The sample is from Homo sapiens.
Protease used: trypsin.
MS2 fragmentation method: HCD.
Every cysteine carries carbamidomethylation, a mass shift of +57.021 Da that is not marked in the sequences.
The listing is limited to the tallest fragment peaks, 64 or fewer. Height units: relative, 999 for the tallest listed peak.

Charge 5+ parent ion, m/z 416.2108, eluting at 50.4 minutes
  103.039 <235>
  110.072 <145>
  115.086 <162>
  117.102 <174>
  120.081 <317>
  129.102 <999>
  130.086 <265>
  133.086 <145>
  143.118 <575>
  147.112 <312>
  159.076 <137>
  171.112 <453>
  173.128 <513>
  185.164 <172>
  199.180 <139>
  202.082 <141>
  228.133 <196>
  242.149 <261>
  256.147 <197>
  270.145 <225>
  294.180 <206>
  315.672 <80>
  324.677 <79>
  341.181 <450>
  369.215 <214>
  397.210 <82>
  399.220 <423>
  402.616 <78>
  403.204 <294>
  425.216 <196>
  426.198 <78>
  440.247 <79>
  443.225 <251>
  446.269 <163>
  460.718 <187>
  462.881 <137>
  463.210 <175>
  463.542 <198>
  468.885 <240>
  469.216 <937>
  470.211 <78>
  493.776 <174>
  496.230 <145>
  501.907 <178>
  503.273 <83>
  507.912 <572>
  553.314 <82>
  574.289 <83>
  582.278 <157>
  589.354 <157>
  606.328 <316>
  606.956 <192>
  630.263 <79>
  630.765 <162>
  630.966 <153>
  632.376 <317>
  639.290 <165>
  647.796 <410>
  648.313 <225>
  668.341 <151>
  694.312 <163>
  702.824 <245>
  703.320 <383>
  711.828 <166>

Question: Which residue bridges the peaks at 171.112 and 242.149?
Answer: The separation is 71.037, consistent with alanine (A) at residue mass 71.037.

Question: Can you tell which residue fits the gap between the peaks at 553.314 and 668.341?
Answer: It works out to 115.027, which fits aspartate (D) (residue mass 115.027).

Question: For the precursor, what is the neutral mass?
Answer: Computed: 2076.018 Da. Method: (m/z − 1.00728) × 5.

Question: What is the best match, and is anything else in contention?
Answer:
1) VAASNIVQMKDDHDKMFK [very strong]

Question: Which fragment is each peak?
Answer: imm H 110.072; imm F 120.081; y1-H2O 129.102; y1-NH3 130.086; a2 143.118; y1 147.112; b2 171.112; b3 242.149; y2 294.180; y6^2+ 403.204; y3 425.216; b5-NH3 426.198; b5 443.225; y7^2+ 460.718; y12^3+ 507.912; y4 553.314; y9^2+ 582.278; y10-NH3^2+ 639.290; y10^2+ 647.796; y5 668.341; y11-H2O^2+ 702.824; y11-NH3^2+ 703.320; y11^2+ 711.828

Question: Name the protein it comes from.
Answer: Proteasome subunit beta type-2 (PSMB2, P49721), residues 20 to 37.

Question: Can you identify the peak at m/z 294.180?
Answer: Assignment for m/z 294.180: y2, i.e. the last 2 residues (FK), charge 1+.